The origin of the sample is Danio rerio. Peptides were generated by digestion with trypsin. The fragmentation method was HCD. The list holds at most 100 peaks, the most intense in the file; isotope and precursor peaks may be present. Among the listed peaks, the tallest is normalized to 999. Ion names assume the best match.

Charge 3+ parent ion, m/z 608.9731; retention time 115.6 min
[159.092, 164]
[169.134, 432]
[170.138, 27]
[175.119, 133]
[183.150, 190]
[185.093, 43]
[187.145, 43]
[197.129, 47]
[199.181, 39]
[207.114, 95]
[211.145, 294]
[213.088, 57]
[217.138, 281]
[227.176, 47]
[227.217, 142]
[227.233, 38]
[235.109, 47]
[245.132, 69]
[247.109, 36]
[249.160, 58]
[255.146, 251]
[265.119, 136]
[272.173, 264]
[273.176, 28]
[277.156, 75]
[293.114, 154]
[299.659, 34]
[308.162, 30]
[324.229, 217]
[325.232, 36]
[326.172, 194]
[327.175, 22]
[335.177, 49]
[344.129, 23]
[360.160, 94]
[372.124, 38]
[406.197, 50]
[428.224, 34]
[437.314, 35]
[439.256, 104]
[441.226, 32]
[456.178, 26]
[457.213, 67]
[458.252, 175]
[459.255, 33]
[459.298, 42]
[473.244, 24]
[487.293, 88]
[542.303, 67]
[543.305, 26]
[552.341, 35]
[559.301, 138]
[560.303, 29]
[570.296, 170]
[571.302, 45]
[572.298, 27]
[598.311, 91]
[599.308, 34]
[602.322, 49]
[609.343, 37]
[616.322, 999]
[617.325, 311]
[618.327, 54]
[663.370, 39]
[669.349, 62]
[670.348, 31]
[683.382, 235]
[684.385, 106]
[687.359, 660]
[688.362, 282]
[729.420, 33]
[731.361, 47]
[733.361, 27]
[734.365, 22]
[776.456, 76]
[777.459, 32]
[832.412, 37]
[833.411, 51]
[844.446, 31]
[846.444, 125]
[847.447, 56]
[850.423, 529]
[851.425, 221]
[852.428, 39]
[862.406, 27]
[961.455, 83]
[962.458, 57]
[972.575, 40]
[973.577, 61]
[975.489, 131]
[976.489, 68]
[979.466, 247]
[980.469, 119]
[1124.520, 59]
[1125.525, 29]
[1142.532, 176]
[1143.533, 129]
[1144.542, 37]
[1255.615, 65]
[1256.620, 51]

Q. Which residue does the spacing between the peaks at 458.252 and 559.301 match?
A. Gap: 101.049 | Match: threonine (T) | Residue mass: 101.048

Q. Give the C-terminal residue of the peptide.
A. Arginine (R).

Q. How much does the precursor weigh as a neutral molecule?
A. Taking the proton mass 1.00728 off the m/z and then multiplying by 3 gives 1823.897 Da.

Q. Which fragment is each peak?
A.
- 175.119: y1 +R
- 272.173: y2 +P
- 458.252: y3 +W
- 559.301: y4 +T
- 616.322: y5 +G
- 687.359: y6 +A
- 850.423: y7 +Y
- 979.466: y8 +E
- 1142.532: y9 +Y
- 1255.615: y10 +L
- 245.132: b2 +LM
- 360.160: b3 +D
- 457.213: b4 +P
- 570.296: b5 +L
- 683.382: b6 +L
- 846.444: b7 +Y
- 975.489: b8 +E
- 255.146: y2-NH3
- 441.226: y3-NH3
- 598.311: y5-H2O
- 299.659: y5-H2O^2
- 669.349: y6-H2O
- 335.177: y6-H2O^2
- 832.412: y7-H2O
- 961.455: y8-H2O
- 1124.520: y9-H2O
- 217.138: a2
- 542.303: a5
- 183.150: internal PL-CO
- 185.093: internal DP-CO
- 199.181: internal LL-CO
- 207.114: internal YA-CO
- 211.145: internal PL
- 213.088: internal DP
- 227.176: internal LL
- 235.109: internal YA
- 249.160: internal LY-CO
- 265.119: internal YE-CO
- 277.156: internal LY
- 293.114: internal YE
- 324.229: internal PLL
- 326.172: internal DPL
- 344.129: internal MDP
- 406.197: internal LYE
- 439.256: internal DPLL
- 456.178: internal YEY
- 487.293: internal PLLY
- 159.092: immonium W
- 273.176: y2 13C
- 325.232: internal PLL 13C
- 327.175: internal DPL 13C
- 459.255: y3 13C
- 543.305: a5 13C
- 560.303: y4 13C
- 571.302: b5 13C
- 617.325: y5 13C
- 618.327: y5 13C2
- 670.348: y6-H2O 13C
- 684.385: b6 13C
- 688.362: y6 13C
- 847.447: b7 13C
- 851.425: y7 13C
- 852.428: y7 13C2
- 962.458: y8-H2O 13C
- 976.489: b8 13C
- 980.469: y8 13C
- 1125.525: y9-H2O 13C
- 1143.533: y9 13C
- 1144.542: y9 13C2
- 1256.620: y10 13C

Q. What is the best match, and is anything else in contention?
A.
#1 LMDPLLYEYAGTWPR (0.99)

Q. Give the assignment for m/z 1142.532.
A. The annotation at m/z 1142.532 is y9, which stands for the last 9 residues (YEYAGTWPR), charge 1+.